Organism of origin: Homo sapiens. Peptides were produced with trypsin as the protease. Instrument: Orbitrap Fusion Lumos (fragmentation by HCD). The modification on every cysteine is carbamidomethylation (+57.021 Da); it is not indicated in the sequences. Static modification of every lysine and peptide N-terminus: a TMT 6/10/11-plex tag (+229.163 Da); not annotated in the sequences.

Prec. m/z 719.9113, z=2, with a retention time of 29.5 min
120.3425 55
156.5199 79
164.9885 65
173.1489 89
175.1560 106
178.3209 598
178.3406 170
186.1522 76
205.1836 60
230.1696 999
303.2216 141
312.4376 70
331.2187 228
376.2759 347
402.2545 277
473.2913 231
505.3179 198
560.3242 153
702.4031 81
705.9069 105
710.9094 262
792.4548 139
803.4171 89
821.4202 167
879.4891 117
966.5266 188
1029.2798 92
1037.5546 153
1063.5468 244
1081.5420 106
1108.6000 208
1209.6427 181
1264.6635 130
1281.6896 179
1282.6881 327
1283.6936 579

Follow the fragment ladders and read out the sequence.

The precursor appears at m/z 719.9113 with charge 2+; its neutral mass is 1437.808 Da.

y series (read from the C-terminus; start 19.018, water plus a proton):
y1 376.2759: +357.2581 = K(+229.16)
y2 505.3179: +129.0420 = E
y? 879.4891: +374.1712 = an unread stretch
y? 966.5266: +87.0375 = S
y? 1037.5546: +71.0280 = A
y? 1108.6000: +71.0454 = A
Subtracting the last y ion from MH+: 330.22 = T with the terminal +229.16

Starting from a proton (1.007), the b series reads from the N-terminus:
b1 331.2187: +330.2114 = T with the terminal +229.16
b2 402.2545: +71.0358 = A
b3 473.2913: +71.0368 = A
b4 560.3242: +87.0329 = S
b? 821.4202: +261.0960 = a gap that may be C(+57.02) + T, or F + N, or M(+15.99) + N (this step gives no order)
b? 1063.5468: +242.1266 = a gap that may be E + L/I (this step gives no order)
End of the b ladder to MH+ - H2O: 357.26 = K(+229.16)

The complement of y 505.3179 lies 113.08 from b 821.4202: L/I

Sequence with mass gaps: TAAS{261.0960}LEK. Leu and Ile weigh the same, so both are written L.

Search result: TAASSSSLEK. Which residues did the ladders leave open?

261.0960: SSS, 261.096 by calculation
The peptide's calculated mass is 1437.808 Da.

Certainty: confident
Fragment matches:
tag ion 230.1696
a1+ 303.2216
b1+ 331.2187
y1+ 376.2759
b2+ 402.2545
b3+ 473.2913
y2+ 505.3179
b4+ 560.3242
prec-H2O++ 710.9094
b7-H2O+ 803.4171
b7+ 821.4202
y6+ 879.4891
y7+ 966.5266
y8+ 1037.5546
b9+ 1063.5468
y9+ 1108.6000